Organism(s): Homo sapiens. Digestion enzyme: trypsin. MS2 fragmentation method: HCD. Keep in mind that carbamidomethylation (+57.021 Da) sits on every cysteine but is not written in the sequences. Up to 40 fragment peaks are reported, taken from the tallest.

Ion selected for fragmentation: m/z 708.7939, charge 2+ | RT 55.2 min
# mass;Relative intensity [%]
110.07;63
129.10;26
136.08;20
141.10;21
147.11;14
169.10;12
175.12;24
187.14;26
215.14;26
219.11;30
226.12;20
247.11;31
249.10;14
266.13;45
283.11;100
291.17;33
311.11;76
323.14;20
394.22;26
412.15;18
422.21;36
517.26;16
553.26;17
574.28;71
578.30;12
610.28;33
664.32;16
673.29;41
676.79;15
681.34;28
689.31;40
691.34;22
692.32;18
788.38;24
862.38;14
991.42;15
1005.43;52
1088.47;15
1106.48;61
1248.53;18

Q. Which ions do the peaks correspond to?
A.
m/z 147.11: y1
m/z 291.17: y3
m/z 517.26: y5
m/z 574.28: y6
m/z 689.31: y7
m/z 788.38: y8
m/z 1005.43: y10
m/z 1106.48: y11
m/z 311.11: b2
m/z 412.15: b3
m/z 129.10: y1-H2O
m/z 1088.47: y11-H2O
m/z 247.11: b2-CH4SO
m/z 283.11: a2
m/z 676.79: parent-CH4SO++
m/z 136.08: Imm-Y

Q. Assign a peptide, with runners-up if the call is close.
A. M[+15.9949]YTGCVDGPEGSK (near certain)

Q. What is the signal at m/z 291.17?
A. The annotation at m/z 291.17 is y3, which stands for the last 3 residues (GSK), charge 1+.